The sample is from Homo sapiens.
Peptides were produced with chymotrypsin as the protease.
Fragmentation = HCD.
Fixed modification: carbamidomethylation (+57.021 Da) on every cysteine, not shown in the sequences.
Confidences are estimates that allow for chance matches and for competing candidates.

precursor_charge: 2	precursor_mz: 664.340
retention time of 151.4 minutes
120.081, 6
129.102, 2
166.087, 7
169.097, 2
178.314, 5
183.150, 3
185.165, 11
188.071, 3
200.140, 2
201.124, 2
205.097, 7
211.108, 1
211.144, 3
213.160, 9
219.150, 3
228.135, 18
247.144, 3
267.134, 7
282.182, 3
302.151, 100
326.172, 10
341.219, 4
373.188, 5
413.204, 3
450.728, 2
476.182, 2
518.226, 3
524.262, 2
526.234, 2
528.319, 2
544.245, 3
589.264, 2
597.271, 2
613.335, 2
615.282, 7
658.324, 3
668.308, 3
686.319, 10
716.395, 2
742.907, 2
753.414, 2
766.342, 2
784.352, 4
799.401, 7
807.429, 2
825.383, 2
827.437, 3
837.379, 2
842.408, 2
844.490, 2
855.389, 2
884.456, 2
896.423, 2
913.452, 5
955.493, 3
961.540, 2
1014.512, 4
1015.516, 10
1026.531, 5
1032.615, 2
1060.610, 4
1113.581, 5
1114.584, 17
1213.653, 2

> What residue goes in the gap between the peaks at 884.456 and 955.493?
They sit 71.037 apart, and that matches alanine (A) (residue mass 71.037).

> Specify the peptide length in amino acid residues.
12 residues.

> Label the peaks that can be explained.
205.097 -> y1; 302.151 -> y2; 373.188 -> y3; 228.135 -> b2; 341.219 -> b3; 753.414 -> b7; 884.456 -> b8; 955.493 -> b9; 1026.531 -> b10; 211.108 -> b2-NH3; 200.140 -> a2; 169.097 -> internal AP; 183.150 -> internal LP-CO; 211.144 -> internal LP; 326.172 -> internal PLD; 413.204 -> internal PLDS; 544.245 -> internal PLDSM; 615.282 -> internal PLDSMA

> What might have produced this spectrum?
INLPLDSMAAPW (near certain)

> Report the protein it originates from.
N-acetylmuramoyl-L-alanine amidase (PGLYRP2, Q96PD5), residues 138 to 149.

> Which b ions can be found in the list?
b2, b3, b7, b8, b9 and b10.

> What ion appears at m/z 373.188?
What appears at m/z 373.188 is y3, namely the last 3 residues (APW), charge 1+.